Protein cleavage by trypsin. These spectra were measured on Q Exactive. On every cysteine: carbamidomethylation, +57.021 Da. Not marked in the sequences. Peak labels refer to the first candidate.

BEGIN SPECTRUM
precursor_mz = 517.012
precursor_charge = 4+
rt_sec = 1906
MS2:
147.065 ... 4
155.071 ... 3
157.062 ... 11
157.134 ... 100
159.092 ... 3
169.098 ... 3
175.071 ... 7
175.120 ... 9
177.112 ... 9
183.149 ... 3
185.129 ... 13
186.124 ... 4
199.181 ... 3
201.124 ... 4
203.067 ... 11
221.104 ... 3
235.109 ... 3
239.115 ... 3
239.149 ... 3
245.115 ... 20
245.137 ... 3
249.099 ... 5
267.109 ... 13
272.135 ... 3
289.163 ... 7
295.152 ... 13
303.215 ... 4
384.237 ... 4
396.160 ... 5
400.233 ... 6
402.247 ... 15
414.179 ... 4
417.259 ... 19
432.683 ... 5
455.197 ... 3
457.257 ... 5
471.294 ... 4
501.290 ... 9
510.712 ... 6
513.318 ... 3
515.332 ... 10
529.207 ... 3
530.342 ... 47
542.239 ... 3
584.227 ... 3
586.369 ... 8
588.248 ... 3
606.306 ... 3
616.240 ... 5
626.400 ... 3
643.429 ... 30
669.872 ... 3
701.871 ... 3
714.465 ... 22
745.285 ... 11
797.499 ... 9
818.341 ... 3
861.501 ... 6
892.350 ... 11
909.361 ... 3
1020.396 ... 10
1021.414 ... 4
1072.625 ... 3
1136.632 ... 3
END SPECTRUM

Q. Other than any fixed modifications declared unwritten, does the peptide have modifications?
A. Yes. The peptide carries the following: oxidation on M11.

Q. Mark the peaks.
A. {"a2": 157.134, "SD-CO internal": 175.071, "b2": 185.129, "IS internal": 201.124, "SD internal": 203.067, "EH-CO internal": 239.115, "EH-H2O internal": 249.099, "EH internal": 267.109, "y2": 303.215, "INR internal": 384.237, "y3-NH3": 400.233, "FEH internal": 414.179, "y3": 417.259, "y4-NH3": 513.318, "DFEH internal": 529.207, "y4": 530.342, "HEFQ internal": 542.239, "y5-NH3": 626.400, "y5": 643.429, "y11-CH4SO²⁺": 669.872, "y11²⁺": 701.871, "y6": 714.465, "y7-CH4SO": 797.499, "y7": 861.501, "y9-CH4SO": 1072.625, "y9": 1136.632}

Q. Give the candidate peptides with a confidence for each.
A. AISDFEHEFQM[+15.9949]ALINRK
Confidence: very strong, 99%

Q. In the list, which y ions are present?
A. y2, y3, y4, y5, y6, y7, y9 and y11.

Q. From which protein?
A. Phosphopantetheine adenylyltransferase (coaD, A0A0K2GC93), residues 91 to 107.